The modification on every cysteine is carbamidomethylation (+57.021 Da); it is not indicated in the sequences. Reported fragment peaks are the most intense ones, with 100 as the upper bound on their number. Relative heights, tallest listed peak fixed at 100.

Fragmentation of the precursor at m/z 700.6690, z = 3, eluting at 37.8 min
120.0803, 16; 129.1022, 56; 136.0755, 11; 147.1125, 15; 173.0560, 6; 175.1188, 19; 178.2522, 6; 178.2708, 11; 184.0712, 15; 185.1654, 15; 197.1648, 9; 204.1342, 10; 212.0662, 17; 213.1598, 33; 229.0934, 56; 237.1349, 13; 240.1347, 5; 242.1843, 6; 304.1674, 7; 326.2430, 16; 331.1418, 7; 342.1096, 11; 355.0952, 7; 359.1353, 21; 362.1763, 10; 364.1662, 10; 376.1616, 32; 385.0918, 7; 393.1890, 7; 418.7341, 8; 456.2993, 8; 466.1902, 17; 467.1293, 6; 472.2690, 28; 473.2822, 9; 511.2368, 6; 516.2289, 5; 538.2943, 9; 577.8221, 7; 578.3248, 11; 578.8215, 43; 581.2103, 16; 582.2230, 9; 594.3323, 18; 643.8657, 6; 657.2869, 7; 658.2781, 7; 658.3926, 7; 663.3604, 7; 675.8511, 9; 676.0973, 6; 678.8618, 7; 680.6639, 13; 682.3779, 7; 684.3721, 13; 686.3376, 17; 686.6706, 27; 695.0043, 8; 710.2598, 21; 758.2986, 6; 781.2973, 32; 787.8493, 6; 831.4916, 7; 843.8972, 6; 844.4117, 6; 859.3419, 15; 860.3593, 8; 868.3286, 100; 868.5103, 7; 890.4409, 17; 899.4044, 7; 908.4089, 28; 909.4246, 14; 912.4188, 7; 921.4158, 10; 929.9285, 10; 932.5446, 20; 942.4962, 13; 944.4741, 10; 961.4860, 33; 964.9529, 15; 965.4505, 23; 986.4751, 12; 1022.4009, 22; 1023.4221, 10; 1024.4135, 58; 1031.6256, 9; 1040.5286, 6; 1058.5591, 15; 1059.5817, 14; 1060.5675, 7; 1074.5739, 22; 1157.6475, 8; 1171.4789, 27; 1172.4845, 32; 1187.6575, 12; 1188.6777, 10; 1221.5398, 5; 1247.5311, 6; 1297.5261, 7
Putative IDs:
- K[Carbamyl]IEISQHAKYTCSFCGK 0.35
Peak annotations:
ion	m/z
y1	147.11
y2	204.13
y3	364.17
y4	511.24
y6	758.30
y7	859.34
y8	1022.40
y10	1221.54
y14++	843.90
y15++	908.41
y16++	964.95
y1-H2O	129.10
y15-H2O++	899.40
p-NH3+++	695.00
immonium F	120.08
immonium Y	136.08
y16++ M+1	965.45

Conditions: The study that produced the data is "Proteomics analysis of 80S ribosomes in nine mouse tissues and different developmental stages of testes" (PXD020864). In terms of species, the sample is from Mus musculus. For digestion, trypsin was used. For these measurements the instrument was Orbitrap Fusion Lumos and fragmentation was done by HCD.